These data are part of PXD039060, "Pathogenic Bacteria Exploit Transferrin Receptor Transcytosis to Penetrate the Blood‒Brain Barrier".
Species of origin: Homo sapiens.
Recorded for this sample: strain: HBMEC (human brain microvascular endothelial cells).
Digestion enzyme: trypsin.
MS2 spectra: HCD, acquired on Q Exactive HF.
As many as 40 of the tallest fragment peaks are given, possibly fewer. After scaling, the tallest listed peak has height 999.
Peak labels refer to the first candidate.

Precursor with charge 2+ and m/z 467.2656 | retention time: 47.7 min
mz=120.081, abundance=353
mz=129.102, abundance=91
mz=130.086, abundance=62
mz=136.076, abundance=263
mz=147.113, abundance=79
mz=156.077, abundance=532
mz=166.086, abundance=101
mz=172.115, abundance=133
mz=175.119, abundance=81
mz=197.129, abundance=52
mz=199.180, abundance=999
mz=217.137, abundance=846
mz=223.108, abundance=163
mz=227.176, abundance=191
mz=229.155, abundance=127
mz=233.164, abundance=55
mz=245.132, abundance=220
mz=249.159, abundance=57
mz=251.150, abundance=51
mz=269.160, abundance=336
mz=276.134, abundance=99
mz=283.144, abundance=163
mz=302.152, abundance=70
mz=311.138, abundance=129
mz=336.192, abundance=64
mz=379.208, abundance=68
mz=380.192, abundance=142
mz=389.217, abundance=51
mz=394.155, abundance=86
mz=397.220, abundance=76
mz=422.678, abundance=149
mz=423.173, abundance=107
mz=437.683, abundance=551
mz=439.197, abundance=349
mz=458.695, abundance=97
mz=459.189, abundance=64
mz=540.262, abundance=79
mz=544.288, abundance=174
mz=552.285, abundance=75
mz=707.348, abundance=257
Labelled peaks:
156.077	y(1) +H
269.160	y(2) +L
397.220	y(3) +Q
544.288	y(4) +F
707.348	y(5) +Y
227.176	b(2) +LI
251.150	y(2)-H2O
379.208	y(3)-H2O
380.192	y(3)-NH3
199.180	a(2)
276.134	internal FQ
283.144	internal YF-CO
311.138	internal YF
389.217	internal FQL
439.197	internal YFQ
552.285	internal IYFQ
120.081	F immonium
136.076	Y immonium
Best match: LIYFQLH (prob. 0.99)
Modified residues: none | Calculated mass: 932.5120 Da | Precursor mass error: +5.0 ppm | Intensity explained: 56% | Cleavage: one end was not made by the enzyme | Order not fixed by the main ion series: none